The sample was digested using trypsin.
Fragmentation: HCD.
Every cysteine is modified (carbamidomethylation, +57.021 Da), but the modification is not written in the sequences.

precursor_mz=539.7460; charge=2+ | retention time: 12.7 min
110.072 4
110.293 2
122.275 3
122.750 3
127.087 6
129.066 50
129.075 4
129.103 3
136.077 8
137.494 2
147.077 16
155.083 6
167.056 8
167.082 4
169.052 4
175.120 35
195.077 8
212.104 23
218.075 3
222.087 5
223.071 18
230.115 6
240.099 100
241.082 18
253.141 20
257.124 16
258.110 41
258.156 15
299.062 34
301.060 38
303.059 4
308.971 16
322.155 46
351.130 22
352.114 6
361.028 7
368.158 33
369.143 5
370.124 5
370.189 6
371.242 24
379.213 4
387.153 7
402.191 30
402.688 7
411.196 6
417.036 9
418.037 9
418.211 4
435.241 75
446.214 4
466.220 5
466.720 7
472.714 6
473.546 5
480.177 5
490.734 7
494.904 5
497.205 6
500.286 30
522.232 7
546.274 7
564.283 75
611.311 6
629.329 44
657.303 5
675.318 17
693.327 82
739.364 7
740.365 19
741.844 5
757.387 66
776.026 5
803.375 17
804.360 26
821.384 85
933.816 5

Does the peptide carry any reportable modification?
Yes, modified as follows: oxidation on M7.

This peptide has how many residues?
Residue count: 8.

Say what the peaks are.
y(1) = 175.120, y(2) = 322.155, y(3) = 435.241, y(4) = 564.283, y(5) = 693.327, y(6) = 821.384, y(6)++ = 411.196, b(2) = 258.110, y(2)-CH4SO = 258.156, y(3)-CH4SO = 371.242, y(3)-NH3 = 418.211, y(4)-CH4SO = 500.286, y(4)-H2O = 546.274, y(5)-CH4SO = 629.329, y(5)-H2O = 675.318, y(6)-CH4SO = 757.387, y(6)-H2O = 803.375, y(6)-NH3 = 804.360, y(6)-H2O++ = 402.191, y(6)-NH3++ = 402.688, y(7)-H2O++ = 466.220, b(2)-H2O = 240.099, b(2)-NH3 = 241.082, b(3)-H2O = 368.158, b(3)-NH3 = 369.143, b(4)-H2O = 497.205, a(2) = 230.115, internal QQ = 257.124, internal QEE = 387.153

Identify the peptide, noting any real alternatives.
* EQQEELM(ox)R (confidence 99%)